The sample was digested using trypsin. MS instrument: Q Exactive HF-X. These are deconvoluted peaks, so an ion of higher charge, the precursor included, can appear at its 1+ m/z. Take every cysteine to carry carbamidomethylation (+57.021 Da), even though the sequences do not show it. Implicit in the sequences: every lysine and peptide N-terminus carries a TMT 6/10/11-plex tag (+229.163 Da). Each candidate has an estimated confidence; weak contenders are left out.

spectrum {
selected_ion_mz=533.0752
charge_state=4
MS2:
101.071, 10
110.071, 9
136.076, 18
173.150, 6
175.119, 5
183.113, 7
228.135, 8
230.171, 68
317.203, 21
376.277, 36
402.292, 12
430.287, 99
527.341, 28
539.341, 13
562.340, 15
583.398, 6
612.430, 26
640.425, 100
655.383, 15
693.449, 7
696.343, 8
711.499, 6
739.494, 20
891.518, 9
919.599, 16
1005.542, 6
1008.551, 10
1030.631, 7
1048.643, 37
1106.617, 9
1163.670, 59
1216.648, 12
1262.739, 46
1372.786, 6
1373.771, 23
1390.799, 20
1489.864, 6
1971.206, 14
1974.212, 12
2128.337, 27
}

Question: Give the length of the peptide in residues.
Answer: A total of 13 residues.

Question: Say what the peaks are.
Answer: 376.277 [y1 +K]; 562.340 [y3 +GE]; 919.599 [y4 +K]; 1048.643 [y5 +E]; 1163.670 [y6 +D]; 1262.739 [y7 +V]; 1390.799 [y8 +Q]; 1489.864 [y9 +V]; 317.203 [b1 +S]; 430.287 [b2 +L]; 527.341 [b3 +P]; 640.425 [b4 +L]; 739.494 [b5 +V]; 1030.631 [y5-H2O]; 1372.786 [y8-H2O]; 1373.771 [y8-NH3]; 402.292 [a2]; 612.430 [a4]; 711.499 [a5]; 228.135 [int. VQ]; 101.071 [immonium Q]; 230.171 [intact tag]

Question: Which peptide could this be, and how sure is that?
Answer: SLPLVQVDEKGEK
Probability correct: 99%

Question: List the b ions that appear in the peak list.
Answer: b1, b2, b3, b4 and b5.

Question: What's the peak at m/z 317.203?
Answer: At m/z 317.203: b1, corresponding to the first residue (S), charge 1+.